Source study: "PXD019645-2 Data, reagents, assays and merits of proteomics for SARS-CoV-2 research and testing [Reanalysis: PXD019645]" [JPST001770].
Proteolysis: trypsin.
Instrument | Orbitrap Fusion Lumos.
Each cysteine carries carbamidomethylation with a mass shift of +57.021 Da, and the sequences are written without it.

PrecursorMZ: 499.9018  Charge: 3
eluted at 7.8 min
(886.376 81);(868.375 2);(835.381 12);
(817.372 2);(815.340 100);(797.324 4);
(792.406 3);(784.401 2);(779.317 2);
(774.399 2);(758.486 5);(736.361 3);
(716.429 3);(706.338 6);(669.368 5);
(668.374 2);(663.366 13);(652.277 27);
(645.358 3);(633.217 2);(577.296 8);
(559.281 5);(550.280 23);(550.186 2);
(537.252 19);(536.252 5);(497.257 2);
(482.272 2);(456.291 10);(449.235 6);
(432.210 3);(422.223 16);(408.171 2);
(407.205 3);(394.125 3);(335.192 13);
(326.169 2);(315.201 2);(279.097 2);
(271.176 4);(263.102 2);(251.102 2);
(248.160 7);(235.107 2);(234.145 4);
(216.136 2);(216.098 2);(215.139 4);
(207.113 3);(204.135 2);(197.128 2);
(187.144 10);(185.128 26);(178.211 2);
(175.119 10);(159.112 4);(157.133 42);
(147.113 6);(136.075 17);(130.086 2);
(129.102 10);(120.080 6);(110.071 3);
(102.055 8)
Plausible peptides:
#1 M[Oxidation]EDIKESIETMR: moderate, 70%
#2 DLPDSQQQHQSSK: very weak, 10%
The fragments do not clearly separate these candidates.
Observed mass: 1496.684 Da
Peak labels (best match): 102.055 [Imm-E]; 175.119 [y1]; 407.205 [y3]; 497.257 [y8 2+]; 536.252 [y4]; 537.252 [b9-H2O 2+]; 736.361 [y6]
Another precursor seems to contribute: KSVFDEELTNTSK, 3+, precursor 499.92. Ions: 147.113 [y1]; 216.136 [b2]; 234.145 [y2]; 315.201 [b3]; 335.192 [y3]; 449.235 [y4]; 550.280 [y5]; 577.296 [b5]; 663.366 [y6]; 706.338 [b6]; 792.406 [y7]; 835.381 [b7]